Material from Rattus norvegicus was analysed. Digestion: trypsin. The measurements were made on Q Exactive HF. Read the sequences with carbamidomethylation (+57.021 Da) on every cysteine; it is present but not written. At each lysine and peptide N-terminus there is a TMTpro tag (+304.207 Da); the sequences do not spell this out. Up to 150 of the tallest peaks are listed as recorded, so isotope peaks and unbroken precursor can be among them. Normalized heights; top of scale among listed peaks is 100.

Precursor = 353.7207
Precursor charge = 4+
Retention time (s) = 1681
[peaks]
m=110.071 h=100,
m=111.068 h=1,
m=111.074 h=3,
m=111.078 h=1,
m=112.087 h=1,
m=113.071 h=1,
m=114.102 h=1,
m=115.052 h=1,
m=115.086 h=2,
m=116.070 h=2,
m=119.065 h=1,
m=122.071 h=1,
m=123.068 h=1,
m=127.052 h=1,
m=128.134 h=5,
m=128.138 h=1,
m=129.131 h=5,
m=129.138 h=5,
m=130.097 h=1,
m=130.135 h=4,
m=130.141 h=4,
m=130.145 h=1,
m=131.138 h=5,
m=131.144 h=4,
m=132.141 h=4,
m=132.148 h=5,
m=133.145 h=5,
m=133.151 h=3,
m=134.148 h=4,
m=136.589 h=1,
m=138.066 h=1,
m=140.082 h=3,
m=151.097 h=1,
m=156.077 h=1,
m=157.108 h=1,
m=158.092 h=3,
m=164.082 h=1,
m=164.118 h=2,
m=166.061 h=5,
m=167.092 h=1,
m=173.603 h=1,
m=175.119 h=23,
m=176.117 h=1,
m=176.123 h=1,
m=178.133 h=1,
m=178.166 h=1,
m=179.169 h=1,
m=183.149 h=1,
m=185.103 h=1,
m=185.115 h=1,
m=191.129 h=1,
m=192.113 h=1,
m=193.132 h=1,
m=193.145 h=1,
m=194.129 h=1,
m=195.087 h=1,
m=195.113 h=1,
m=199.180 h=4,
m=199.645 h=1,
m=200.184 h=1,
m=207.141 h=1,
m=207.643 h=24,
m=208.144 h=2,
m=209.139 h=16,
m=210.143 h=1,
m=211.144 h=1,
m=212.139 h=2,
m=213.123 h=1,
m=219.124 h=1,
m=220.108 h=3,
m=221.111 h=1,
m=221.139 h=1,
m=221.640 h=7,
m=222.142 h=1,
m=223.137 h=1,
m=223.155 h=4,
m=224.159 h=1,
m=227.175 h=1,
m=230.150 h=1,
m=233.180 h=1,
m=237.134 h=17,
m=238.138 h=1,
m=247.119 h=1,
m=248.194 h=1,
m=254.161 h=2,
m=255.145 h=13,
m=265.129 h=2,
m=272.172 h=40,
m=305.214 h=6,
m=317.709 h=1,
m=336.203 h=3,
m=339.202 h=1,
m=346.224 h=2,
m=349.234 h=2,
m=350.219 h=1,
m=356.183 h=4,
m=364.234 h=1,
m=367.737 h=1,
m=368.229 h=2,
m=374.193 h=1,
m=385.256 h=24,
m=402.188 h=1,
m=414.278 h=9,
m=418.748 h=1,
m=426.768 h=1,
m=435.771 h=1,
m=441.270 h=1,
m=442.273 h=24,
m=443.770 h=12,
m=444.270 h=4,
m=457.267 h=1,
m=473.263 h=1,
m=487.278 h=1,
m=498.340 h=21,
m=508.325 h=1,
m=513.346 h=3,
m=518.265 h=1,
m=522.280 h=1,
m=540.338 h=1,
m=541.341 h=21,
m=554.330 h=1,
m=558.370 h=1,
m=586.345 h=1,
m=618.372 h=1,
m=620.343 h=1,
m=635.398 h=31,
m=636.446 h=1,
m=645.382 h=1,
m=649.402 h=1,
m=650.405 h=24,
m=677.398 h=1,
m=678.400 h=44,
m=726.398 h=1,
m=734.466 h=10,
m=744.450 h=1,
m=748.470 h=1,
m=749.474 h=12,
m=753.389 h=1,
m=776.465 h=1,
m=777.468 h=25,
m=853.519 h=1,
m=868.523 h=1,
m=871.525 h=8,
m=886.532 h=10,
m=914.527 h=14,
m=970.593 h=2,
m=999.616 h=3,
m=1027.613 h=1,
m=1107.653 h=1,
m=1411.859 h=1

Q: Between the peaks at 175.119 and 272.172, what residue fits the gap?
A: The residue mass of proline (P) is 97.053, which matches the gap of 97.053.

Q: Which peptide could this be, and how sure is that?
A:
1) HVHVHILPR - confident, 99%

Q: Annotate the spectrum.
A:
| m/z | ion |
|---|---|
| 110.071 | imm. H |
| 678.400 | b(3)+ |
| 272.172 | y(2)+ |
| 635.398 | y(5)+ |
| 777.468 | b(4)+ |
| 650.405 | a(3)+ |
| 385.256 | y(3)+ |
| 442.273 | b(1)+ |
| 175.119 | y(1)+ |
| 541.341 | b(2)+ |
| 498.340 | y(4)+ |
| 237.134 | internal VH |
| 209.139 | internal VH-CO |
| 914.527 | b(5)+ |
| 255.145 | y(2)-NH3+ |
| 749.474 | a(4)+ |
| 886.532 | a(5)+ |
| 734.466 | y(6)+ |
| 414.278 | a(1)+ |
| 871.525 | y(7)+ |
| 221.640 | b(1)++ |
| 305.214 | whole tag |
| 129.138 | reporter ion |
| 131.138 | reporter ion |
| 129.131 | reporter ion |
| 128.134 | reporter ion |
| 132.148 | reporter ion |
| 133.145 | reporter ion |
| 130.141 | reporter ion |
| 130.135 | reporter ion |
| 134.148 | reporter ion |
| 199.180 | internal IL-CO |
| 131.144 | reporter ion |
| 132.141 | reporter ion |
| 133.151 | reporter ion |
| 111.074 | imm. H isotope |
| 513.346 | a(2)+ |
| 336.203 | internal VHV |
| 158.092 | y(1)-NH3+ |
| 999.616 | a(6)+ |
| 368.229 | y(3)-NH3+ |
| 970.593 | y(8)+ |
| 254.161 | y(2)-H2O+ |
| 350.219 | internal VHI |
| 364.234 | internal HIL |
| 112.087 | imm. R-NH3 |
| 367.737 | y(6)++ |
| 374.193 | internal HVH |
| 473.263 | internal VHVH |
| 238.138 | internal VH isotope |
| 210.143 | internal VH-CO isotope |
| 227.175 | internal IL |
| 157.108 | y(1)-H2O+ |
| 176.123 | y(1)+ isotope |
| 618.372 | y(5)-NH3+ |
| 1411.859 | parent+ |
| 136.589 | y(2)++ |
| 1027.613 | b(6)+ |
| 183.149 | internal LP-CO |
| 487.278 | internal HVHI |
| 211.144 | internal LP |
| 222.142 | b(1)++ isotope |
| 193.132 | y(3)++ |
| 200.184 | internal IL-CO isotope |
| 128.138 | reporter ion |
| 130.145 | reporter ion |

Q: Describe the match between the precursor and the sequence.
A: Theoretical m/z = 353.7206, thus error = +0.3 ppm.

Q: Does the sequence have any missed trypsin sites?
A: None.